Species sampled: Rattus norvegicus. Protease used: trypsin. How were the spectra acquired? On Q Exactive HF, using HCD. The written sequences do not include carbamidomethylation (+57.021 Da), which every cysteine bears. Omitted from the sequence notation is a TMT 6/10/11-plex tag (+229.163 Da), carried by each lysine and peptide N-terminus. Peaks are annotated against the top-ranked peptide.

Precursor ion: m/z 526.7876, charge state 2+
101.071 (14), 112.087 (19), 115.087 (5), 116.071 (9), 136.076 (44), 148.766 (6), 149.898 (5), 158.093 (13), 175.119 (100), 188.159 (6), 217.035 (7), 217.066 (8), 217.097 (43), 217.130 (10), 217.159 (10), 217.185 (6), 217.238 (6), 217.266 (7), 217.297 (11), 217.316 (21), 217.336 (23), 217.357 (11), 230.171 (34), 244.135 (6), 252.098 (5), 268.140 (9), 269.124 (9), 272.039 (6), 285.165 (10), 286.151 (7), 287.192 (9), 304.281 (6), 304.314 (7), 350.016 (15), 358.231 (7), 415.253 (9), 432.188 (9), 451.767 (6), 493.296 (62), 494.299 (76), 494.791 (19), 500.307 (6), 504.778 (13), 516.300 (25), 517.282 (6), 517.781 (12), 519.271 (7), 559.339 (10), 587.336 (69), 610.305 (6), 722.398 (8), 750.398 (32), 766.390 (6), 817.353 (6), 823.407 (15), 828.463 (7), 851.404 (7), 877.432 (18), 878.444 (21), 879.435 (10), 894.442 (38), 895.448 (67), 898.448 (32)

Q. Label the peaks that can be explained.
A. 175.119 = y1+ +R; 766.390 = y6+; 287.192 = b1+ +G; 415.253 = b2+ +Q; 516.300 = b3+ +T; 587.336 = b4+ +A; 750.398 = b5+ +Y; 878.444 = b6+ +Q; 158.093 = y1-NH3+; 285.165 = y2-H2O+; 286.151 = y2-NH3+; 519.271 = y4-H2O+; 559.339 = a4+; 517.781 = prec-H2O++; 101.071 = Imm-Q; 112.087 = Imm-R-NH3; 136.076 = Imm-Y; 230.171 = tag ion

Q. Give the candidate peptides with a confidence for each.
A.
1) GQTAYQR, near certain

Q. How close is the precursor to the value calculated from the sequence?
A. The deviation from the calculated m/z of 526.7880 is -0.7 ppm.

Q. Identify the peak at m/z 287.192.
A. Assignment for m/z 287.192: b1+, i.e. the first residue (G), charge 1+.

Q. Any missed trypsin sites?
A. None.

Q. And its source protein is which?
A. Zinc finger MYM-type containing 4 (Zmym4, A0A8I5YBQ0), residues 356 to 362 (not unique: other genes encoding it, 4).